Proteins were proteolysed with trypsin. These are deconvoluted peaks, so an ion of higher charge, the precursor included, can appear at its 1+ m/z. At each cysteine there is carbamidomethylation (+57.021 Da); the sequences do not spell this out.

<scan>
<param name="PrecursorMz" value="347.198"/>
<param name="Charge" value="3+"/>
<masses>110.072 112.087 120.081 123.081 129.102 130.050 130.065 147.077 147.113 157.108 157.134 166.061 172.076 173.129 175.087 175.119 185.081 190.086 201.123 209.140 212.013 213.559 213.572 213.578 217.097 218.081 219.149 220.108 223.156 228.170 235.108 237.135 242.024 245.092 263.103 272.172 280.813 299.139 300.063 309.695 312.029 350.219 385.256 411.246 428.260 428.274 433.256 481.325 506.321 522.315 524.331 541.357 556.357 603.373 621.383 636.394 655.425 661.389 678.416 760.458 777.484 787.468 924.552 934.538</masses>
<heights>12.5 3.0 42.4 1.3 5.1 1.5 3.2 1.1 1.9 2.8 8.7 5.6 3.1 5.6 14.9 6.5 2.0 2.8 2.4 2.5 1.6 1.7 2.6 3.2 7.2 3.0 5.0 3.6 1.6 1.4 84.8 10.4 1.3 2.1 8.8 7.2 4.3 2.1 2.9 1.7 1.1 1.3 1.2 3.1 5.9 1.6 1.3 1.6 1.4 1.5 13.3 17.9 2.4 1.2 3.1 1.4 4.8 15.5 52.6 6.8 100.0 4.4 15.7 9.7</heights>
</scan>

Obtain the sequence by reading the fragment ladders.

The precursor's neutral mass is 1038.572 Da, given m/z 347.198 and charge 3+.

Starting from water plus a proton (19.018), the y series reads from the C-terminus:
y1 175.119: +156.101 = R
y2 272.172: +97.053 = P
y3 428.274: +156.102 = R
y4 541.357: +113.083 = L/I
y5 678.416: +137.059 = H
y6 777.484: +99.068 = V
y7 924.552: +147.068 = F
End of the y ladder to MH+: 115.03 = D

The sequence assigned to this spectrum is DFVHLRPR, and its computed mass is 1038.572 Da. Telling L from I takes more than these masses.

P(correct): 0.99
Labelled peaks:
ion	m/z
imm H	110.072
imm R-17	112.087
imm F	120.081
y(1)-18	157.108
y(1)	175.119
int. VH-28	209.140
a(2)	235.108
int. VH	237.135
b(2)-18	245.092
b(2)	263.103
y(2)	272.172
int. VHL	350.219
y(3)-17	411.246
y(3)	428.274
int. VHLR	506.321
y(4)-17	524.331
y(4)	541.357
y(5)-17	661.389
y(5)	678.416
y(6)-17	760.458
y(6)	777.484
y(7)	924.552